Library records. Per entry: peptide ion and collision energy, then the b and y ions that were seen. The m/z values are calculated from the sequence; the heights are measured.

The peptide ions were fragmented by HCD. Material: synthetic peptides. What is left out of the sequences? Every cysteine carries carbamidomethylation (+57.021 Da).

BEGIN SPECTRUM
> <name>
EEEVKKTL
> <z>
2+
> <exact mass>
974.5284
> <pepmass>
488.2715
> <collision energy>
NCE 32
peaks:
132.102 | 760 y(1),
233.150 | 704 y(2),
259.092 | 704 b(2),
361.245 | 783 y(3),
388.135 | 352 b(3),
422.724 | 522 b(7)^2,
423.750 | 238 y(7)^2,
489.340 | 999 y(4),
588.408 | 534 y(5),
717.451 | 579 y(6),
743.393 | 204 b(6),
844.441 | 636 b(7)
END SPECTRUM

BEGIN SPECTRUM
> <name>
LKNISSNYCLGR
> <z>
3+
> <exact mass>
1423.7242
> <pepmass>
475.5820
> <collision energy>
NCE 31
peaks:
173.116 | 20 y(3)^2,
175.119 | 130 y(1),
232.140 | 400 y(2),
242.186 | 70 b(2),
253.131 | 60 y(4)^2,
278.676 | 20 b(5)^2,
334.663 | 80 y(5)^2,
345.224 | 869 y(3),
356.229 | 90 b(3),
379.214 | 20 b(7)^2,
391.684 | 20 y(6)^2,
460.745 | 50 b(8)^2,
469.313 | 90 b(4),
505.255 | 999 y(4),
556.345 | 60 b(5),
643.377 | 50 b(6),
656.327 | 30 y(11)^2,
668.318 | 370 y(5),
757.420 | 140 b(7),
782.361 | 90 y(6),
869.393 | 60 y(7),
920.484 | 50 b(8),
956.425 | 60 y(8)
END SPECTRUM

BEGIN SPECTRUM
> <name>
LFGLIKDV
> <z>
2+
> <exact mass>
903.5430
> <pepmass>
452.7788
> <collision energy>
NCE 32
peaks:
118.086 | 60 y(1),
233.113 | 60 y(2),
261.160 | 250 b(2),
294.192 | 20 y(5)^2,
318.181 | 480 b(3),
361.208 | 999 y(3),
396.237 | 40 y(7)^2,
431.265 | 90 b(4),
474.292 | 320 y(4),
587.376 | 80 y(5),
644.398 | 699 y(6),
787.471 | 30 b(7),
791.466 | 270 y(7)
END SPECTRUM

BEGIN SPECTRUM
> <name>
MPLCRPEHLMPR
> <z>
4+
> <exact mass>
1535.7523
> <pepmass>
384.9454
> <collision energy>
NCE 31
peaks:
175.119 | 210 y(1),
202.110 | 10 y(3)^2,
229.101 | 20 b(2),
272.172 | 310 y(2),
327.181 | 70 y(5)^2,
399.199 | 30 y(9)^3,
403.212 | 210 y(3),
436.894 | 100 y(10)^3,
440.229 | 40 y(7)^2,
469.245 | 400 y(11)^3,
511.239 | 40 b(8)^2,
516.296 | 260 y(4),
518.279 | 90 y(8)^2,
598.295 | 879 y(9)^2,
653.355 | 80 y(5),
654.837 | 999 y(10)^2,
782.398 | 20 y(6),
879.451 | 120 y(7),
884.412 | 20 b(7)
END SPECTRUM

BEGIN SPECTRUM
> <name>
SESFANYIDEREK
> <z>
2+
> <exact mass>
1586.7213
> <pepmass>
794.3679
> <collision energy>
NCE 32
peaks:
147.113 | 60 y(1),
217.082 | 799 b(2),
276.155 | 40 y(2),
304.114 | 539 b(3),
432.257 | 220 y(3),
451.182 | 50 b(4),
476.740 | 40 y(7)^2,
522.219 | 60 b(5),
533.762 | 100 y(8)^2,
561.299 | 999 y(4),
569.280 | 140 y(9)^2,
636.262 | 20 b(6),
642.815 | 160 y(10)^2,
676.326 | 549 y(5),
686.331 | 240 y(11)^2,
750.852 | 60 y(12)^2,
789.410 | 719 y(6),
799.326 | 70 b(7),
952.473 | 679 y(7),
1027.437 | 20 b(9),
1066.516 | 929 y(8),
1137.553 | 839 y(9),
1284.622 | 230 y(10),
1312.580 | 20 b(11),
1371.654 | 280 y(11),
1441.623 | 20 b(12)
END SPECTRUM

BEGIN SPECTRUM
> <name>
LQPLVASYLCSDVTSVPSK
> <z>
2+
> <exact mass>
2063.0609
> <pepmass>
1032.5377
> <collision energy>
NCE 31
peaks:
147.113 | 60 y(1),
234.145 | 80 y(2),
242.150 | 350 b(2),
331.198 | 999 y(3),
339.203 | 60 b(3),
430.266 | 80 y(4),
452.287 | 60 b(4),
517.298 | 70 y(5),
551.355 | 80 b(5),
618.346 | 100 y(6),
622.392 | 50 b(6),
717.414 | 60 y(7),
832.441 | 30 y(8),
872.488 | 20 b(8),
911.966 | 100 y(17)^2,
919.473 | 80 y(9),
985.572 | 20 b(9),
1079.504 | 150 y(10),
1192.588 | 140 y(11),
1232.634 | 20 b(11),
1355.651 | 70 y(12),
1442.683 | 120 y(13),
1513.720 | 120 y(14),
1612.789 | 20 y(15),
1822.926 | 20 y(17)
END SPECTRUM

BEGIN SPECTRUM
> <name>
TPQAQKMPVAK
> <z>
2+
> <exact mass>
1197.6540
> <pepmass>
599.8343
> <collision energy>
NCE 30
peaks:
147.113 | 280 y(1),
199.108 | 120 b(2),
218.150 | 410 y(2),
327.166 | 40 b(3),
398.203 | 130 b(4),
414.271 | 460 y(4),
436.755 | 20 y(8)^2,
491.263 | 60 b(9)^2,
500.784 | 160 y(9)^2,
526.262 | 90 b(5),
526.781 | 40 b(10)^2,
545.312 | 170 y(5),
549.310 | 999 y(10)^2,
654.357 | 70 b(6),
673.407 | 180 y(6),
785.397 | 200 b(7),
801.465 | 220 y(7),
872.502 | 390 y(8),
981.519 | 140 b(9),
1000.561 | 220 y(9),
1052.556 | 90 b(10)
END SPECTRUM